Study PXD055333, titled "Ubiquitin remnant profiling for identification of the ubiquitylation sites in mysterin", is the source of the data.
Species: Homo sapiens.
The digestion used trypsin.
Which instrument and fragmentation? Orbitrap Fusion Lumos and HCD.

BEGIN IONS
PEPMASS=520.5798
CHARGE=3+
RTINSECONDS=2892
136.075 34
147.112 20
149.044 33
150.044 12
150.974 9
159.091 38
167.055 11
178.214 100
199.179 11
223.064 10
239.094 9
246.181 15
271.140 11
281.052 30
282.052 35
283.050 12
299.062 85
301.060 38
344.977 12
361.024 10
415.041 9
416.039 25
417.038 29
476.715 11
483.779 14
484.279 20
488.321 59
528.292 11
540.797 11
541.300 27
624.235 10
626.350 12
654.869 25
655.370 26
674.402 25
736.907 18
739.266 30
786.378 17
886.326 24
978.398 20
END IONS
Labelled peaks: 147.112 -> y1 +K, 246.181 -> y2 +V, 488.321 -> y3 +K[+114.0429], 674.402 -> y4 +W, 624.235 -> b5, 739.266 -> b6 +D, 886.326 -> b7 +F, 239.094 -> b4-H2O++, 528.292 -> internal WK[+114.0429]V, 159.091 -> imm(W)
Likeliest peptide: NDHQEDFWK[+114.0429]VK (almost certain, 99%)
Calculated mass: 1558.7165 Da
Intensity explained: 25%
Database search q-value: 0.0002
Protein match: Aminopeptidase B (RNPEP, Q9H4A4)
Order not shown by the fragments: N1-E5